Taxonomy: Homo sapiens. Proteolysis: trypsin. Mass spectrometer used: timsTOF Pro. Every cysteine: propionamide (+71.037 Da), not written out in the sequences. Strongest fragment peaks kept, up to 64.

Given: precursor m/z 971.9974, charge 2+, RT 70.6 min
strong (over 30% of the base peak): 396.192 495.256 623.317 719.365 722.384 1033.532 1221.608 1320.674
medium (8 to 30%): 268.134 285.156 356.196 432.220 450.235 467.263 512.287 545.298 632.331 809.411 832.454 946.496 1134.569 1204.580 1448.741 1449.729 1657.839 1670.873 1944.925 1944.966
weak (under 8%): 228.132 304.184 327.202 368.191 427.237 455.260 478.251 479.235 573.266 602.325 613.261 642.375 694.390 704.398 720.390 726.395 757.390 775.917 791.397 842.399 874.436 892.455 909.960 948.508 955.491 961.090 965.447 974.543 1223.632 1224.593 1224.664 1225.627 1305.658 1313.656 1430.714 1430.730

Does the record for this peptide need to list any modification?
Yes - cyclisation to pyroglutamate on the N-terminus.

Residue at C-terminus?
Arginine, R.

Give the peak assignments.
228.13: internal VQ, 268.13: b(3), 285.16: internal GVQ, 327.20: internal VQV, 356.20: internal QVQ, 368.19: a(4), 396.19: b(4), 432.22: y(4), 455.26: internal VQVQ, 467.26: a(5), 495.26: b(5), 545.30: y(5), 623.32: b(6), 632.33: y(6), 694.39: a(7), 719.37: y(7), 722.38: b(7), 791.40: b(8)-H2O, 809.41: b(8), 832.45: y(8), 892.46: b(9)-H2O, 946.50: y(9), 1033.53: y(10), 1134.57: y(11), 1204.58: y(12)-NH3, 1221.61: y(12), 1320.67: y(13), 1430.73: y(14)-H2O, 1448.74: y(14), 1657.84: y(16)-H2O

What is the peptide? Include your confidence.
[Gln->pyro-Glu]-QGVQVQVSTSNISSLEGAR
Probability: 0.99
Alternatives: none in contention

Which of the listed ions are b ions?
b3, b4, b5, b6, b7 and b8.